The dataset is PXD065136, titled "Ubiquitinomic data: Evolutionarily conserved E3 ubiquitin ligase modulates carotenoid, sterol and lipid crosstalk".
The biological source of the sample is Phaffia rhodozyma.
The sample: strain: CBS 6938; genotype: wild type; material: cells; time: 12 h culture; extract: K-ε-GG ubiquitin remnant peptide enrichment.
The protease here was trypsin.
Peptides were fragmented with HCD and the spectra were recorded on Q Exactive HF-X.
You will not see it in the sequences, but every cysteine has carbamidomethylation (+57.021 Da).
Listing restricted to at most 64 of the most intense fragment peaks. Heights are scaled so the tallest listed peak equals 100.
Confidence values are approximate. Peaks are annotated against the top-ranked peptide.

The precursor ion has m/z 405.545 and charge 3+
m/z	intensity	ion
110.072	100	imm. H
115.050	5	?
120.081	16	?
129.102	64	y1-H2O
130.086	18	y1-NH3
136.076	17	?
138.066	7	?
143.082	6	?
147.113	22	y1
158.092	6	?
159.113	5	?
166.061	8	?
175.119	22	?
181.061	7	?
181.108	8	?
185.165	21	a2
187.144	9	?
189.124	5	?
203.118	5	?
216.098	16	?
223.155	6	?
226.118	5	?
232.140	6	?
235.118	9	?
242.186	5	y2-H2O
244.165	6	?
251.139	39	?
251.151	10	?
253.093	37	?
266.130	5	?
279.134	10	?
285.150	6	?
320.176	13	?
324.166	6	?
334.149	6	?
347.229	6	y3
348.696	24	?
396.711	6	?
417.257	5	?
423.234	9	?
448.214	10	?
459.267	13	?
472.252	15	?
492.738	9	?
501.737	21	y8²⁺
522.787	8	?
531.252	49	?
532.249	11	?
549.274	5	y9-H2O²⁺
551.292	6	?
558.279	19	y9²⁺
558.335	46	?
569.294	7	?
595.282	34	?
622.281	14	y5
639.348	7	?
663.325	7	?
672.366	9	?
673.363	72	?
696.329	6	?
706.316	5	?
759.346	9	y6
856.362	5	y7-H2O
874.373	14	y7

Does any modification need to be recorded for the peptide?
No modification to report.

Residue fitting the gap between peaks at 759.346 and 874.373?
The step is 115.027; aspartate (D) has residue mass 115.027 and matches it.

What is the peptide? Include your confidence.
VLKDHCDSLK, probability 0.99

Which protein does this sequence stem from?
Cysteine desulfurase NFS1 (A0A0F7SU51), residues 602 to 611 (shared; other genes: 1).

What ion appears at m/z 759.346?
m/z 759.346: y6, the last 6 residues (HCDSLK), charge 1+.

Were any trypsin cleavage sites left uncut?
Cleavage was missed after K3, for a total of 1.